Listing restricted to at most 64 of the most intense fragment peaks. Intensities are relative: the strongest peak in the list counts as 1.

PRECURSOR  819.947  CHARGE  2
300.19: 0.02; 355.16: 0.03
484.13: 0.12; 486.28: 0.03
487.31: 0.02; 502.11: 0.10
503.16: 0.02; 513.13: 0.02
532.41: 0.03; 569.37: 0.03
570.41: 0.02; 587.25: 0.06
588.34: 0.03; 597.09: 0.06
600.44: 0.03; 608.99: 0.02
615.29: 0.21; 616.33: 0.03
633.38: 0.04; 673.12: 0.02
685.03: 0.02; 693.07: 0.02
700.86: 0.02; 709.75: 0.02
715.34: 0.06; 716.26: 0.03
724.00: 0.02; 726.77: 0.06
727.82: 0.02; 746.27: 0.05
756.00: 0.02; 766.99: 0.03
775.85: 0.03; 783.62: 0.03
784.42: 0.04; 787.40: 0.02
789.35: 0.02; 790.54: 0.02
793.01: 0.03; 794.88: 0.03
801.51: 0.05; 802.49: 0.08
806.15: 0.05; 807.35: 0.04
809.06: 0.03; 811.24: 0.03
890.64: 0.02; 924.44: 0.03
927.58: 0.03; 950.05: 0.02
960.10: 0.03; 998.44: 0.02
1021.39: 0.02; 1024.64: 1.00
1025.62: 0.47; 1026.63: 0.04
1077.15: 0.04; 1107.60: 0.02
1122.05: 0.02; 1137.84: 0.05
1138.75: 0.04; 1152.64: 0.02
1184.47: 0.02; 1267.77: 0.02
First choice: EGWEIPIVDLAQLR
Certainty: almost certain
Also possible: none in contention
PTMs: none
Calculated mass: 1637.8777 Da
Explained intensity: 64%
Bonds covered: 6 of 13
Species: Ceratopteris richardii
Precursor neutral mass: 1637.879 Da
Residues the ladder does not order: E1-E4, I7-V8, A11-R14
Matched peaks: y9+ = 1024.64, y9+ M+1 = 1025.62, b5+ = 615.29, b4-H2O+ = 484.13, b4+ = 502.11, y6+ = 715.34, a5+ = 587.25, y10+ = 1137.84, y10+ M+1 = 1138.75, y5+ = 600.44, b8+ = 924.44, y6+ M+1 = 716.26, y10++ = 569.37, b5+ M+1 = 616.33, y8+ = 927.58, b3-H2O+ = 355.16, b10+ = 1152.64, b4+ M+1 = 503.16

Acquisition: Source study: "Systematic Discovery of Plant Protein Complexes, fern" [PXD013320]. The material is from Ceratopteris richardii. Sample details: run type: fraction series; material: frond extract; extract: native extract, size exclusion chromatography. Proteins were cut into peptides with trypsin. Recorded on Orbitrap Fusion. Expect fragment mass errors of up to 0.5 m/z.